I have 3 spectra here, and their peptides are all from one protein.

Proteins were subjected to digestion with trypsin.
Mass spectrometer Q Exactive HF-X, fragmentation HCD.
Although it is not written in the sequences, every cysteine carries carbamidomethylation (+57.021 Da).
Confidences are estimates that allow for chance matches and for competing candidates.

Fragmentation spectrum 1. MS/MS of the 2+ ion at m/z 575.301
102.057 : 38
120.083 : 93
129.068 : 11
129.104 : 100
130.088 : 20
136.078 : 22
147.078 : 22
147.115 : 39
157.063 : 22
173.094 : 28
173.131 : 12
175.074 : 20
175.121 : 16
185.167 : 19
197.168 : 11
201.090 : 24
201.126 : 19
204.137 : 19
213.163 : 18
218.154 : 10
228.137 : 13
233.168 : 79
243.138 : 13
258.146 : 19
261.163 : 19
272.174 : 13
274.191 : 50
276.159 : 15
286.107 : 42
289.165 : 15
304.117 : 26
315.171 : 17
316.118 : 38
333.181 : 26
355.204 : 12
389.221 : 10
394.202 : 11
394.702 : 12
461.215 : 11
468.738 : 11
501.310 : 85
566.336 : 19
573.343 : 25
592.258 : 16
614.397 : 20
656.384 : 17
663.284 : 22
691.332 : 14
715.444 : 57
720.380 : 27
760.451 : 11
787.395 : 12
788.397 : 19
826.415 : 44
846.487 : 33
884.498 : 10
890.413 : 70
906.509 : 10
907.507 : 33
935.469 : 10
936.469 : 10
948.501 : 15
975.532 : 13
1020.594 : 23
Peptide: SSEMTLPSVAK
Match confidence: firm, 99%
Could also be: none
Explained peaks:
102.057 : 38 E immonium
120.083 : 93 none
129.068 : 11 none
129.104 : 100 y1-H2O
130.088 : 20 y1-NH3
136.078 : 22 none
147.078 : 22 a2
147.115 : 39 y1
157.063 : 22 b2-H2O
173.094 : 28 none
173.131 : 12 none
175.074 : 20 b2
175.121 : 16 none
185.167 : 19 none
197.168 : 11 none
201.090 : 24 none
201.126 : 19 y2-NH3
204.137 : 19 none
213.163 : 18 none
218.154 : 10 y2
228.137 : 13 none
233.168 : 79 none
243.138 : 13 none
258.146 : 19 internal-SVA
261.163 : 19 none
272.174 : 13 none
274.191 : 50 none
276.159 : 15 none
286.107 : 42 b3-H2O
289.165 : 15 none
304.117 : 26 b3
315.171 : 17 none
316.118 : 38 none
333.181 : 26 none
355.204 : 12 internal-PSVA
389.221 : 10 none
394.202 : 11 none
394.702 : 12 none
461.215 : 11 none
468.738 : 11 none
501.310 : 85 y5
566.336 : 19 none
573.343 : 25 none
592.258 : 16 none
614.397 : 20 y6
656.384 : 17 none
663.284 : 22 none
691.332 : 14 none
715.444 : 57 y7
720.380 : 27 none
760.451 : 11 none
787.395 : 12 none
788.397 : 19 none
826.415 : 44 none
846.487 : 33 y8
884.498 : 10 none
890.413 : 70 none
906.509 : 10 none
907.507 : 33 none
935.469 : 10 none
936.469 : 10 none
948.501 : 15 none
975.532 : 13 y9
1020.594 : 23 none
Probably mixed in: AEDIM(+15.99)ALDVR (2+, m/z 574.79): y1 175.12, b2 201.09, y2 274.19, b3 316.12, y3 389.22, y5 573.34, y6 720.38, y8 948.50

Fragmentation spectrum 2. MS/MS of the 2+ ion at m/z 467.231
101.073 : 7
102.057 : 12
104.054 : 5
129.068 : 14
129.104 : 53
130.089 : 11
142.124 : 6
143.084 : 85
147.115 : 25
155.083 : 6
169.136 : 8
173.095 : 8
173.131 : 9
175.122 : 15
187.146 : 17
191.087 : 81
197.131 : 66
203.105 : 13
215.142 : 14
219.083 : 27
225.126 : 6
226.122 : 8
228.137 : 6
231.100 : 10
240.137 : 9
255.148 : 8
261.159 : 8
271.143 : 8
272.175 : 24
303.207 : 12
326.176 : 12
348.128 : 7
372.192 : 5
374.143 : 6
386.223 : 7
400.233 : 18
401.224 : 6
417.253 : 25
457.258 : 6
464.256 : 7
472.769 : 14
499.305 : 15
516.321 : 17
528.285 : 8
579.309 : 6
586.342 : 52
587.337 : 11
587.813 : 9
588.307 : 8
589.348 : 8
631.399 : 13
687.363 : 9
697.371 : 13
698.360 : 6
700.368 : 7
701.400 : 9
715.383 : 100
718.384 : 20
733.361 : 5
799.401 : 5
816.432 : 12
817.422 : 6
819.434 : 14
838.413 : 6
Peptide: SMESVQPR
Match confidence: firm, 99%
Could also be: none
Explained peaks:
101.073 : 7 Q immonium
102.057 : 12 E immonium
104.054 : 5 M immonium
129.068 : 14 none
129.104 : 53 none
130.089 : 11 none
142.124 : 6 none
143.084 : 85 none
147.115 : 25 none
155.083 : 6 none
169.136 : 8 none
173.095 : 8 none
173.131 : 9 none
175.122 : 15 y1
187.146 : 17 none
191.087 : 81 a2
197.131 : 66 none
203.105 : 13 none
215.142 : 14 none
219.083 : 27 b2
225.126 : 6 none
226.122 : 8 none
228.137 : 6 none
231.100 : 10 none
240.137 : 9 none
255.148 : 8 y2-NH3
261.159 : 8 none
271.143 : 8 none
272.175 : 24 y2
303.207 : 12 none
326.176 : 12 none
348.128 : 7 b3
372.192 : 5 none
374.143 : 6 none
386.223 : 7 none
400.233 : 18 y3
401.224 : 6 none
417.253 : 25 none
457.258 : 6 none
464.256 : 7 none
472.769 : 14 none
499.305 : 15 y4
516.321 : 17 none
528.285 : 8 none
579.309 : 6 none
586.342 : 52 y5
587.337 : 11 none
587.813 : 9 none
588.307 : 8 none
589.348 : 8 none
631.399 : 13 none
687.363 : 9 none
697.371 : 13 y6-H2O
698.360 : 6 y6-NH3
700.368 : 7 none
701.400 : 9 none
715.383 : 100 y6
718.384 : 20 none
733.361 : 5 none
799.401 : 5 none
816.432 : 12 none
817.422 : 6 none
819.434 : 14 none
838.413 : 6 none

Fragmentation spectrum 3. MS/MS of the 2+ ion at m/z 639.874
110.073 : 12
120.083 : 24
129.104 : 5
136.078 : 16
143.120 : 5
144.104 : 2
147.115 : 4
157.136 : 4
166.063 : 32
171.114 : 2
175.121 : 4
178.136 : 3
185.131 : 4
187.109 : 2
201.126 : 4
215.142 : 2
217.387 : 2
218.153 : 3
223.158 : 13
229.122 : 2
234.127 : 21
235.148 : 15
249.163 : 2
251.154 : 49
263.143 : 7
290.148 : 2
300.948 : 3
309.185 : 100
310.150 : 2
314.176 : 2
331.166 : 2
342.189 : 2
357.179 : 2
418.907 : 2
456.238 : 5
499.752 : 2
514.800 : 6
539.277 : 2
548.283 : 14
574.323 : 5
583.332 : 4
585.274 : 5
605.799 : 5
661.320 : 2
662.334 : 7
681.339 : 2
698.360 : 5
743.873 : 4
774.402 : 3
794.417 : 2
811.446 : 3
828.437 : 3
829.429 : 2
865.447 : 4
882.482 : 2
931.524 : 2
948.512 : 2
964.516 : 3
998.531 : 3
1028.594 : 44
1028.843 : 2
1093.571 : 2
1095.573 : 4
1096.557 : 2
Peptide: IHPMLNEILAK
Match confidence: firm, 99%
Could also be: none
Explained peaks:
110.073 : 12 H immonium
120.083 : 24 none
129.104 : 5 y1-H2O
136.078 : 16 none
143.120 : 5 none
144.104 : 2 none
147.115 : 4 y1
157.136 : 4 none
166.063 : 32 none
171.114 : 2 none
175.121 : 4 none
178.136 : 3 none
185.131 : 4 none
187.109 : 2 none
201.126 : 4 y2-NH3
215.142 : 2 none
217.387 : 2 none
218.153 : 3 y2
223.158 : 13 a2
229.122 : 2 none
234.127 : 21 none
235.148 : 15 none
249.163 : 2 none
251.154 : 49 b2
263.143 : 7 none
290.148 : 2 none
300.948 : 3 none
309.185 : 100 none
310.150 : 2 none
314.176 : 2 none
331.166 : 2 none
342.189 : 2 internal-PML
357.179 : 2 internal-LNE
418.907 : 2 none
456.238 : 5 none
499.752 : 2 none
514.800 : 6 y9++
539.277 : 2 none
548.283 : 14 none
574.323 : 5 b5-H2O
583.332 : 4 y10++
585.274 : 5 internal-PMLNE
605.799 : 5 none
661.320 : 2 none
662.334 : 7 none
681.339 : 2 none
698.360 : 5 internal-PMLNEI
743.873 : 4 none
774.402 : 3 none
794.417 : 2 none
811.446 : 3 none
828.437 : 3 none
829.429 : 2 none
865.447 : 4 none
882.482 : 2 none
931.524 : 2 none
948.512 : 2 b8
964.516 : 3 none
998.531 : 3 none
1028.594 : 44 y9
1028.843 : 2 none
1093.571 : 2 none
1095.573 : 4 none
1096.557 : 2 none

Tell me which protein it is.
Phosphotransferase family protein (RAK27_15640, A0AAW9JWT1, Carnobacterium maltaromaticum).

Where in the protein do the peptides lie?
SSEMTLPSVAK (78-88), IHPMLNEILAK (130-140), SMESVQPR (147-154).

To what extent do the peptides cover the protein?
30 of 265 residues (11%).